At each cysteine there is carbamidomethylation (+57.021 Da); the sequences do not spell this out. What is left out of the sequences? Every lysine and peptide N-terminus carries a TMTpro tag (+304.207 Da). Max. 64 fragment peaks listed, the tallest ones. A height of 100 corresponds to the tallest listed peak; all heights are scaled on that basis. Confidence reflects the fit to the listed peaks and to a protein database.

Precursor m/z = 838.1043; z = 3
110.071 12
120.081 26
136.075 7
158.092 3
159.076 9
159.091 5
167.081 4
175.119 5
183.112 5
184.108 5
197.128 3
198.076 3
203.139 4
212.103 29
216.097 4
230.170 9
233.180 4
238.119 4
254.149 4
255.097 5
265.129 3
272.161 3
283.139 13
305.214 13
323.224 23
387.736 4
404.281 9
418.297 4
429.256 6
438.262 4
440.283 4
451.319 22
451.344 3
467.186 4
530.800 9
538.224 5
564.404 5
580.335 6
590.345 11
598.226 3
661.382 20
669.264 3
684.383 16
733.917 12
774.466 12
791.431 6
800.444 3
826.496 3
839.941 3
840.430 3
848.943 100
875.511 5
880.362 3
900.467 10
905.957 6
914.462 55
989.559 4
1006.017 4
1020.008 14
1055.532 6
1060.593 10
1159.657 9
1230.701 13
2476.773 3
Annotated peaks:
ion	m/z
y2	203.139
b1	404.281
b3	590.345
b4	661.382
b5	774.466
b6	875.511
b7	989.559
b8	1060.593
b9	1159.657
b10	1230.701
b11 2+	684.383
b12 2+	733.917
b13 2+	791.431
b14 2+	848.943
b15 2+	914.462
b17 2+	1020.008
b18 2+	1055.532
y3-H2O	272.161
b14-H2O 2+	839.941
b14-NH3 2+	840.430
b15-NH3 2+	905.957
int. SA	159.076
int. PN-CO	184.108
int. PN	212.103
int. TN	216.097
int. PNA	283.139
int. HVDD	467.186
immonium H	110.071
whole tag	305.214
Proposed peptides: {"VADALTNAVAHVDDMPNALSAL": 0.99}
Formula: C102[13C]7H179N27[15N]2O36S | Calculated monoisotopic mass: 2511.2964 Da | Precursor mass error: -2.1 ppm | Intensity explained: 65% | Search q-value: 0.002 | Organism: Homo sapiens | Neutral mass: 2511.291 Da | Peptide ends: one end was not made by the enzyme | Stretches of unproven order: A2-D3, P16-N17, L19-S20, A21-L22

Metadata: Source organism: Homo sapiens. The proteins were cleaved with trypsin. The instrument was Orbitrap Exploris 480, and the fragmentation method was HCD.